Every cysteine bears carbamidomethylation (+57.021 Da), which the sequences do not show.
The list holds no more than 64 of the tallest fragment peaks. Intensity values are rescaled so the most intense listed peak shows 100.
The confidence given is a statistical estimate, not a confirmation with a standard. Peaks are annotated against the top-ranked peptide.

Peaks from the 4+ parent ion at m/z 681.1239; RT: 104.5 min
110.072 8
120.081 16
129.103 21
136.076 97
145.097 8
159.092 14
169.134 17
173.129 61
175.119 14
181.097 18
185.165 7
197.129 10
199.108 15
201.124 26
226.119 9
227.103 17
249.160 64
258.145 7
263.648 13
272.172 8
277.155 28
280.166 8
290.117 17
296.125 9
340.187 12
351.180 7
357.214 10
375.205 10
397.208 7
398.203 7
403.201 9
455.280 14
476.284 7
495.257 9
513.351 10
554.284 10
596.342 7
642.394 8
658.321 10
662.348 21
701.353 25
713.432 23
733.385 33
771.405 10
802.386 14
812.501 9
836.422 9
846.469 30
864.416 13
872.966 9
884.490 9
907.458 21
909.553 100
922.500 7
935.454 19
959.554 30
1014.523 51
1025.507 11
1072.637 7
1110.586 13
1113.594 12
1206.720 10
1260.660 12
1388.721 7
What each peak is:
- 175.119: y1
- 272.172: y2
- 513.351: y4
- 642.394: y5
- 713.432: y6
- 812.501: y7
- 909.553: y8
- 455.280: y8 2+
- 1206.720: y11
- 277.155: b2
- 249.160: a2
- 397.208: internal PVAE
- 398.203: internal PDGK
- 596.342: internal PDGKVV
- 136.076: imm Y
- 159.092: imm W
Candidate: YLVDPDGKVVGAWDPTVPVAEIKPR
Estimated probability: 90%
Modifications: none; Chemical formula: C126H197N31O36; Calculated monoisotopic mass: 2720.4538 Da; Error: +4.7 ppm; Cleavages seen: 9 of 24; Protein's organism: Mus musculus; Stretches of unproven order: Y1-L2, V3-D14, P15-V17, I22-K23

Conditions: Source species: Mus musculus. Recorded for this sample: strain: C57BL/6J; material: isolated lung alveolar type 2 cells; genotype: wild type (WT/CreERT). enzyme=trypsin. Instrument = Q Exactive HF; fragmentation = HCD.